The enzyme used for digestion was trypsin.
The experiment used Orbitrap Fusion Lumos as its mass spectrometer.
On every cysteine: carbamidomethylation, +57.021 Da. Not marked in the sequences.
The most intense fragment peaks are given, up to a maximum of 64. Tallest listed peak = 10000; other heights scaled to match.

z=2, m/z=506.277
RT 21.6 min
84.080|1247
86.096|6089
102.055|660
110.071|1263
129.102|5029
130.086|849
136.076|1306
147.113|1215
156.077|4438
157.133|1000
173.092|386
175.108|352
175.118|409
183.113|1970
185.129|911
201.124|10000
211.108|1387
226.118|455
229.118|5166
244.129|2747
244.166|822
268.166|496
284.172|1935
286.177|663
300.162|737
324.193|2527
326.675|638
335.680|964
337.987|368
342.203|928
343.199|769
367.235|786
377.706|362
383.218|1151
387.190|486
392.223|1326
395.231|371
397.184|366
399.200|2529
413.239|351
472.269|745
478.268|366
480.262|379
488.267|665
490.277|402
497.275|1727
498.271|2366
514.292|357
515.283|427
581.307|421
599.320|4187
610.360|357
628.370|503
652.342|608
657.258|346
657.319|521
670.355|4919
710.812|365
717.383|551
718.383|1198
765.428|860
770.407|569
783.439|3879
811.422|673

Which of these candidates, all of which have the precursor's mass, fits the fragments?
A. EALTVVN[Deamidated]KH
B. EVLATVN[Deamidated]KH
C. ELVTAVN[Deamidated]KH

B, peptide EVLATVN[Deamidated]KH. b and y ions matched to peaks: 5 for A, 14 for B and 8 for C.

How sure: firm
Peak annotations:
84.08,imm(K-NH3)
86.10,imm(L/I)
102.06,a(1)
110.07,imm(H)
156.08,y(1)
157.13,int(LA-CO)
173.09,int(AT)
185.13,int(LA)
201.12,a(2)
211.11,b(2)-H2O
229.12,b(2)
244.13,int(N[Deamidated]K)
268.17,int(LAT-H2O)
284.17,y(2)
286.18,int(LAT)
300.16,y(5)++
324.19,b(3)-H2O
326.68,y(6)-H2O++
335.68,y(6)++
342.20,b(3)
343.20,int(VN[Deamidated]K)
383.22,y(7)-H2O++
387.19,int(ATVN[Deamidated])
392.22,y(7)++
395.23,b(4)-H2O
399.20,y(3)
413.24,b(4)
497.28,precursor-H2O++
498.27,y(4)
514.29,b(5)
581.31,y(5)-H2O
599.32,y(5)
652.34,y(6)-H2O
670.36,y(6)
765.43,y(7)-H2O
783.44,y(7)